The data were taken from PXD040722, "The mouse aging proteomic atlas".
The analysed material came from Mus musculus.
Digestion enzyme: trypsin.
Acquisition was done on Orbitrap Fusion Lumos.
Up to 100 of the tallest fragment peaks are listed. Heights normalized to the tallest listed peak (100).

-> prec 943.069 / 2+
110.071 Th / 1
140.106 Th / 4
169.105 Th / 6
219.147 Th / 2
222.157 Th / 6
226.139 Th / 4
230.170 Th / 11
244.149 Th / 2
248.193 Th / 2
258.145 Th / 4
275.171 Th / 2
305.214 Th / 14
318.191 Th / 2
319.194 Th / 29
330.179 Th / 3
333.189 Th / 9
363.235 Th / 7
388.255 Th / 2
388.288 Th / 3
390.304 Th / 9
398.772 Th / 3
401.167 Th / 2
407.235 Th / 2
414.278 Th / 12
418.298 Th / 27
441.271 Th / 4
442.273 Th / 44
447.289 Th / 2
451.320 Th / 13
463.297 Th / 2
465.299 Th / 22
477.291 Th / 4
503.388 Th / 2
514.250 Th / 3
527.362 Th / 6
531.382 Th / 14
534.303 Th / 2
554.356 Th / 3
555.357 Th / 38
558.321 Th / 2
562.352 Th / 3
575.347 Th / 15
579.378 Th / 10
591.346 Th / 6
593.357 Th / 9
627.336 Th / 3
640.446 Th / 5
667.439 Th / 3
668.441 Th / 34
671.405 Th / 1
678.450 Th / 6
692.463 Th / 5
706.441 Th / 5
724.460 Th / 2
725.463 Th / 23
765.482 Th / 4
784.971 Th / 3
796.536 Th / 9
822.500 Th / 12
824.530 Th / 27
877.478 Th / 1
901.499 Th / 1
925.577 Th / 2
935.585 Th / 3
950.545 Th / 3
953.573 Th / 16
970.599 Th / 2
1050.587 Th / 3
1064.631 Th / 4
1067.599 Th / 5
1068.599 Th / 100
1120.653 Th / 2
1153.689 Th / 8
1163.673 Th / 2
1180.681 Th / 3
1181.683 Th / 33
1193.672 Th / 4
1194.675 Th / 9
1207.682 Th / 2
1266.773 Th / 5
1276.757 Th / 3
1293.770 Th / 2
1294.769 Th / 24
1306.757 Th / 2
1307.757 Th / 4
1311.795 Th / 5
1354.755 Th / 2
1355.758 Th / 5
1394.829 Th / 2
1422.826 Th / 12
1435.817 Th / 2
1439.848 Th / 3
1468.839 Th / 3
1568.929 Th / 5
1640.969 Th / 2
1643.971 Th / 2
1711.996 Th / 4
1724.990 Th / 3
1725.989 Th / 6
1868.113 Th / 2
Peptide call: [TMTpro]-LIFSGIEEIQK[TMTpro]
Reliability: 99%
Calculated monoisotopic mass: 1884.1217 Da | Explained intensity: 17% | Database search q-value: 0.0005 | Organism: Mus musculus | Order not fixed by the main ion series: none
Fragment assignments:
ion	m/z
whole tag	305.214
a1	390.304
b1	418.298
y1	451.320
a2	503.388
b2	531.382
y2-NH3	562.352
y2	579.378
b3	678.450
y3	692.463
b4	765.482
b5	822.500
b6	935.585
y5	950.545
b7	1064.631
y7	1120.653
b8	1193.672
y8	1207.682
b9	1306.757
y9	1354.755